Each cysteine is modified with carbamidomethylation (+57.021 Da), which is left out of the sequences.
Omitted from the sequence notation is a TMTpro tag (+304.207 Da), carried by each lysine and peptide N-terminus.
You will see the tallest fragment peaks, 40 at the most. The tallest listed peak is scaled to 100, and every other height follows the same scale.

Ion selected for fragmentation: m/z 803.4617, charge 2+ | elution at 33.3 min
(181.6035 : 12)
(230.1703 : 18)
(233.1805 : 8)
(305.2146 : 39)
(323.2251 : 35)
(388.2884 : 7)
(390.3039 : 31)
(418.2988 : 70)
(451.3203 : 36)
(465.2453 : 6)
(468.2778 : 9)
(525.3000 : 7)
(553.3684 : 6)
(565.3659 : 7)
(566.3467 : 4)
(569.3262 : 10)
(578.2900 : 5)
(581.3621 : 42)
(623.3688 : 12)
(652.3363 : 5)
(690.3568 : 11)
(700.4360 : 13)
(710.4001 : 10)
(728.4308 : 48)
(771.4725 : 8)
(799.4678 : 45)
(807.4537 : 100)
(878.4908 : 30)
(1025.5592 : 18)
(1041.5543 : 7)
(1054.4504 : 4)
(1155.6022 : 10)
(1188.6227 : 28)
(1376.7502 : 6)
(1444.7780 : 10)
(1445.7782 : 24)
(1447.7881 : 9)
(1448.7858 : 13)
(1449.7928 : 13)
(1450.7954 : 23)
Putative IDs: {"IYFAPSGDK": 0.99}
Mods: only the fixed ones
Chemical formula: C63[13C]14H118N12[15N]4O20
Intensity explained: 69%
Protein: Protein disulfide-isomerase A4 (Pdia4, P08003)
Residues: 596-604
Protein's organism: Mus musculus
Cleavage: one end was not made by the enzyme
Assignments: 305.2146: intact tag; 390.3039: a1; 418.2988: b1; 451.3203: y1; 553.3684: a2; 566.3467: y2; 581.3621: b2; 623.3688: y3; 700.4360: a3; 710.4001: y4; 728.4308: b3; 771.4725: a4; 799.4678: b4; 807.4537: y5; 878.4908: y6; 1025.5592: y7; 1155.6022: b8; 1188.6227: y8

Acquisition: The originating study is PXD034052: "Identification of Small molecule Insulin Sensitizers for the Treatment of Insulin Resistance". This sample is of Mus musculus origin. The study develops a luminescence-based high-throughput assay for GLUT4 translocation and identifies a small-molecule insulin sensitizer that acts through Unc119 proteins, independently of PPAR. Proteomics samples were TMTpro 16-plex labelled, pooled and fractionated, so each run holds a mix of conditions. Sample details: multiplex: pooled TMTpro-16plex channels of mixed experimental conditions. Proteolysis: trypsin. Acquisition: HCD on Orbitrap Eclipse.